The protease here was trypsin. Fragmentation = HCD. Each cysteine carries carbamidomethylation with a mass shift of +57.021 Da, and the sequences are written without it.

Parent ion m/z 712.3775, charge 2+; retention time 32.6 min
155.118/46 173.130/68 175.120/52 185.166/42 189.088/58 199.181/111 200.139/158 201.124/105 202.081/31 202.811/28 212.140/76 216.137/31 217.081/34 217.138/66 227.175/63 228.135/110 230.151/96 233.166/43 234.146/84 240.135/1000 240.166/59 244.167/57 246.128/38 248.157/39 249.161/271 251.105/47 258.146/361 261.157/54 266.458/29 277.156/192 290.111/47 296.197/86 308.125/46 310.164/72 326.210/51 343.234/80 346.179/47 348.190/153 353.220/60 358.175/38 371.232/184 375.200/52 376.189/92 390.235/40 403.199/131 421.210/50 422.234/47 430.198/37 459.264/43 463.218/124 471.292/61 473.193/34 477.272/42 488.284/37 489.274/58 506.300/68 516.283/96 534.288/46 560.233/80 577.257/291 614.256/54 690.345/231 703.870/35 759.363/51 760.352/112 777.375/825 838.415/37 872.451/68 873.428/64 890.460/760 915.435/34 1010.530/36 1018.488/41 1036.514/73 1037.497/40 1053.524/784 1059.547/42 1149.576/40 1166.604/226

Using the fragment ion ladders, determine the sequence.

With m/z 712.3775 and charge 2+, the precursor has a neutral mass of 1422.740 Da.

From a start of water plus a proton (19.018), the y ions read from the C-terminal end:
y2 234.146: +215.128 = a gap that could be K + S
y3 348.190: +114.044 = N
y4 463.218: +115.028 = D
y5 577.257: +114.039 = N
y6 690.345: +113.088 = L/I
y7 777.375: +87.030 = S
y8 890.460: +113.085 = L/I
y9 1053.524: +163.064 = Y
y10 1166.604: +113.080 = L/I
Remainder from the last y ion to MH+: 257.14 = a gap that could be E + K, or R + T

The b ions, taken from the N-terminus, build up from a proton (1.007):
b 258.146: +257.139 = a gap that could be E + K, or R + T
b 371.232: +113.086 = L/I
b 534.288: +163.056 = Y

Partial sequence: [gap 257.139]LYLSLNDN[gap 215.128]. L stands for leucine or isoleucine, which have the same mass.

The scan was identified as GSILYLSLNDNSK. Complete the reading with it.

GSI accounts for the 257.139 gap (calc. 257.138).
SK accounts for the 215.128 gap (calc. 215.127).
The peptide's calculated mass is 1422.735 Da.

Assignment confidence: near certain, 99%
Fragment matches:
* 240.135 = b3-H2O
* 777.375 = y7
* 1053.524 = y9
* 890.460 = y8
* 258.146 = b3
* 577.257 = y5
* 249.161 = internal LY-CO
* 690.345 = y6
* 1166.604 = y10
* 277.156 = internal LY
* 371.232 = b4
* 200.139 = internal LN-CO
* 348.190 = y3
* 463.218 = y4
* 760.352 = y7-NH3
* 199.181 = internal IL-CO
* 228.135 = internal LN
* 201.124 = internal SI
* 516.283 = b5-H2O
* 230.151 = a3
* 234.146 = y2
* 560.233 = y5-NH3
* 343.234 = a4
* 1036.514 = y9-NH3
* 506.300 = a5
* 872.451 = y8-H2O
* 173.130 = internal SI-CO
* 873.428 = y8-NH3
* 227.175 = internal IL
* 353.220 = b4-H2O
* 759.363 = y7-H2O
* 534.288 = b5
* 1059.547 = b10-NH3
* 477.272 = internal SILY
* 1149.576 = y10-NH3
* 430.198 = internal SLND
* 703.870 = precursor-NH3^2+
* 202.081 = internal NS
* 216.137 = y2-H2O